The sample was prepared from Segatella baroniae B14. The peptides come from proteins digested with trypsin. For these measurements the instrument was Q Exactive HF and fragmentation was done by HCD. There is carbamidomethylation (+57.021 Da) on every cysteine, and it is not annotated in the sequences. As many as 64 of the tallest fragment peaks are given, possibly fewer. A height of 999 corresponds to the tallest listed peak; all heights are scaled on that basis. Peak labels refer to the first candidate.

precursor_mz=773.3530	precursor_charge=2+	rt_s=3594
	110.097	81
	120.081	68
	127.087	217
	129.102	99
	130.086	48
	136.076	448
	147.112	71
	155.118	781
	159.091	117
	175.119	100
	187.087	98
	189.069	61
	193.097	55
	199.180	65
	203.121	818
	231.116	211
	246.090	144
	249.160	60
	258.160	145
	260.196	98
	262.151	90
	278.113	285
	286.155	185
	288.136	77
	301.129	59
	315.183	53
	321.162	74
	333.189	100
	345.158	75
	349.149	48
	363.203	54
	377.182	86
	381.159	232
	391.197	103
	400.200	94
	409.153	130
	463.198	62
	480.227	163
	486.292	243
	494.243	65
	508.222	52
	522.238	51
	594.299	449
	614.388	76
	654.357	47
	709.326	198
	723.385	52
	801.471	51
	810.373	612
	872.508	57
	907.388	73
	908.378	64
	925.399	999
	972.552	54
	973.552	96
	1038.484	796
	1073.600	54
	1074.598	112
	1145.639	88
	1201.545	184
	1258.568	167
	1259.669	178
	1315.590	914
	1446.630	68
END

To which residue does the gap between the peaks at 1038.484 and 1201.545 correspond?
A residue mass of 163.063, that of tyrosine (Y), matches the observed gap of 163.061.

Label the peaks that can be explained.
y1 = 175.119, y2 = 262.151, y3 = 333.189, y5 = 594.299, y6 = 709.326, y7 = 810.373, y8 = 925.399, y9 = 1038.484, y10 = 1201.545, y11 = 1258.568, y12 = 1315.590, y13 = 1446.630, b2 = 231.116, b3 = 288.136, b4 = 345.158, b5 = 508.222, y8-H2O = 907.388, y8-NH3 = 908.378, a2 = 203.121, a5 = 480.227, internal MG = 189.069, internal MGG = 246.090, internal GGY = 278.113, internal GGYL = 391.197, internal MGGY = 409.153, imm. F = 120.081, imm. Y = 136.076

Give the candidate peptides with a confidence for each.
  VMGGYLDTDNFASR 0.99

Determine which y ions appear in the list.
y1, y2, y3, y5, y6, y7, y8, y9, y10, y11, y12 and y13.

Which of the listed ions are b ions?
b2, b3, b4 and b5.

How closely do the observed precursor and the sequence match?
Taking 773.3537 as the calculated m/z, the error equals -1.0 ppm.

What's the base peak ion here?
m/z 925.399: y8, the last 8 residues (DTDNFASR), charge 1+.